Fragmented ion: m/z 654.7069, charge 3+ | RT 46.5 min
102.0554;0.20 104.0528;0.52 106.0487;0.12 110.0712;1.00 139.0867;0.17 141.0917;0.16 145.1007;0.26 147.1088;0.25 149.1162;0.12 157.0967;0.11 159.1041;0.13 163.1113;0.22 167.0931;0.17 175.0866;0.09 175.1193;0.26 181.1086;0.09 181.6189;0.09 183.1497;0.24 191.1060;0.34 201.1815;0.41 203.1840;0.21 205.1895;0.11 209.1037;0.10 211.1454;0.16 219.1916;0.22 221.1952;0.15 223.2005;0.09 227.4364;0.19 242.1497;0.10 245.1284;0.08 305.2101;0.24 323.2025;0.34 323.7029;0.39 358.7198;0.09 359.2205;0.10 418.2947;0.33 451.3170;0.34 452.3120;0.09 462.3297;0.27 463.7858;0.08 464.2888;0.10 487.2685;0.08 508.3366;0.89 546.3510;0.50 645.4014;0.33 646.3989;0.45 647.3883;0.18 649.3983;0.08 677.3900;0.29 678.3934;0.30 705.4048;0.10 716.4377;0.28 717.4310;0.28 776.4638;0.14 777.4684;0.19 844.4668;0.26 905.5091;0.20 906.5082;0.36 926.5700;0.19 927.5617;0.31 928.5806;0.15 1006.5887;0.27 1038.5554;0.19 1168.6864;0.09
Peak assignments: y1 +K[iTRAQ8plex] 451.3170 | y2 +H[Carbamidomethyl] 645.4014 | y2++ 323.2025 | y3 +A 716.4377 | y3++ 358.7198 | y5 +PL 926.5700 | y5++ 463.7858 | b1 +[iTRAQ8plex]-L 418.2947 | b2 +Q 546.3510 | b3 +M 677.3900 | b4 +V 776.4638 | b5 +E 905.5091 | a3 649.3983 | immonium E 102.0554 | immonium M 104.0528 | immonium H 110.0712 | intact tag 305.2101
Peptide candidates:
* [iTRAQ8plex]-LQMVEMPLAH[Carbamidomethyl]K[iTRAQ8plex], 90%
Mods: an iTRAQ 8-plex tag on the N-terminus, carbamidomethylation on H10 and an iTRAQ 8-plex tag on K11
Chemical formula: C73[13C]14H148N22[15N]2O22S2
Explained intensity: 35%
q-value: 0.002
Neutral mass: 1961.099 Da

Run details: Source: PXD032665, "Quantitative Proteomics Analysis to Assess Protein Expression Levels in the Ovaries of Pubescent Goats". This sample is of Capra hircus origin. Sample conditions: strain: Anhui white goat; material: ovary; itraq mix: prepubertal and pubertal ovaries. Protease for the digest: trypsin. Instrument | Q Exactive HF.